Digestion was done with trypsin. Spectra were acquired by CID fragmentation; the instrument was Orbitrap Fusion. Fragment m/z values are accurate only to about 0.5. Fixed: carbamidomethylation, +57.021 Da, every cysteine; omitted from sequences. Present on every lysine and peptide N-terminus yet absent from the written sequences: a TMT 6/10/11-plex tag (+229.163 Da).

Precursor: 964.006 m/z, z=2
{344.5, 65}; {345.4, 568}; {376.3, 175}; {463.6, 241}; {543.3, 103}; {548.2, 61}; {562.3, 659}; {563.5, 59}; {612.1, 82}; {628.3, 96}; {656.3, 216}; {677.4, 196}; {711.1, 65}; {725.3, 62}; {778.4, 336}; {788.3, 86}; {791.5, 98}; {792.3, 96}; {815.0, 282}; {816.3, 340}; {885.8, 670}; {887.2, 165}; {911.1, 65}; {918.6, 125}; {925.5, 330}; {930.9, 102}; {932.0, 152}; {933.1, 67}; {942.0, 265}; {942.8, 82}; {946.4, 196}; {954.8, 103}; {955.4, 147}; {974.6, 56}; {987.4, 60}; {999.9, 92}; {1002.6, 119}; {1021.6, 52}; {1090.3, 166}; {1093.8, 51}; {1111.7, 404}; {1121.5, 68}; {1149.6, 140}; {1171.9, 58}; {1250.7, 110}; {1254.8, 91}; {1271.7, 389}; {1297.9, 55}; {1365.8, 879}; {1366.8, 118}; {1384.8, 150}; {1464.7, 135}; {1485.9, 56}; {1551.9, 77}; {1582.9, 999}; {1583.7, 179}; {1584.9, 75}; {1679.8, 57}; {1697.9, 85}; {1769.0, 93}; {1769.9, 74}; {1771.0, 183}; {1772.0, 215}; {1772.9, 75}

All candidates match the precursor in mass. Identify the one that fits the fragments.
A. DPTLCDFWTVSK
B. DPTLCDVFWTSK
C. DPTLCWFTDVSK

Which one? C, DPTLCWFTDVSK.

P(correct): 0.99
Fragment assignments: 376.3 [y_1], 562.3 [y_3], 677.4 [y_4], 778.4 [y_5], 925.5 [y_6], 1111.7 [y_7], 1271.7 [y_8], 1384.8 [y_9], 1485.9 [y_10], 1582.9 [y_11], 792.3 [y_11++], 345.4 [b_1], 543.3 [b_3], 656.3 [b_4], 816.3 [b_5], 1002.6 [b_6], 1149.6 [b_7], 1250.7 [b_8], 1365.8 [b_9], 1464.7 [b_10], 1551.9 [b_11], 1254.8 [y_8-NH3], 628.3 [a_4], 788.3 [a_5], 974.6 [a_6], 1121.5 [a_7], 463.6 [y_2 or y_6++], 955.4 [precursor-H2O++], 563.5 [y_3 isotope], 1366.8 [b_9 isotope], 1583.7 [y_11 isotope]